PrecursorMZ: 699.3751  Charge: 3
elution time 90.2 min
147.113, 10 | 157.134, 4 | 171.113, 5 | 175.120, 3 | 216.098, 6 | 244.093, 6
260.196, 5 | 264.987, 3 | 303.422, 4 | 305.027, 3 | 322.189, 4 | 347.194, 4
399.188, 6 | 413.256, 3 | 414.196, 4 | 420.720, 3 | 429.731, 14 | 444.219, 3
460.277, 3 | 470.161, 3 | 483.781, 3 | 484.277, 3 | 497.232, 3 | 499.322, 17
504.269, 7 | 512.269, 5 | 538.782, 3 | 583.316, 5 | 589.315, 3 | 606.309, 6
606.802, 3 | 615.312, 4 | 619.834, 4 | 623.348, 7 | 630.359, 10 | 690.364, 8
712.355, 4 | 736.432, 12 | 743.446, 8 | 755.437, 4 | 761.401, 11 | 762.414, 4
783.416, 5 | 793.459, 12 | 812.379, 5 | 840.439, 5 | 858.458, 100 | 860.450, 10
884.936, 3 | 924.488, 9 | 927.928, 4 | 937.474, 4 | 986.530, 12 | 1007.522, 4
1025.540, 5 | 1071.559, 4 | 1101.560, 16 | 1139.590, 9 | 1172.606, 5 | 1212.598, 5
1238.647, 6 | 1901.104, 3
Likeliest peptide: IAHSTLLGMTNVPATELAEK (confidence 0.99)
Molecular formula: C91H154N24O30S | Share of listed intensity explained: 61% | Backbone bonds with an ion: 14 of 19 | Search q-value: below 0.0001 | Measured neutral mass: 2095.103 Da | Residues whose order the peaks leave open: I1-H3, S4-L6, A18-E19
Annotated peaks: 147.113: y1; 157.134: a2; 171.113: int. LG; 216.098: int. TN; 322.189: b3; 347.194: y3; 399.188: int. PATE; 420.720: y8-H2O²⁺; 429.731: y8²⁺; 460.277: y4; 504.269: b10-H2O²⁺; 512.269: int. PATEL; 589.315: y5; 619.834: b12²⁺; 623.348: b6; 690.364: y6; 736.432: b7; 761.401: y7; 793.459: b8; 840.439: y8-H2O; 858.458: y8; 924.488: b9; 1007.522: b10-H2O; 1025.540: b10; 1071.559: y10; 1139.590: b11; 1172.606: y11; 1238.647: b12

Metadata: In terms of species, the sample is from Bacillus atrophaeus ATCC 9372. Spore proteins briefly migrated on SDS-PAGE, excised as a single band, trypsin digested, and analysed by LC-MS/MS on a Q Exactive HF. Sample details: strain: ATCC 9372; material: spores; extract: SDS-PAGE single band, trypsin digest. The protease here was trypsin. The peptides were measured on Q Exactive HF.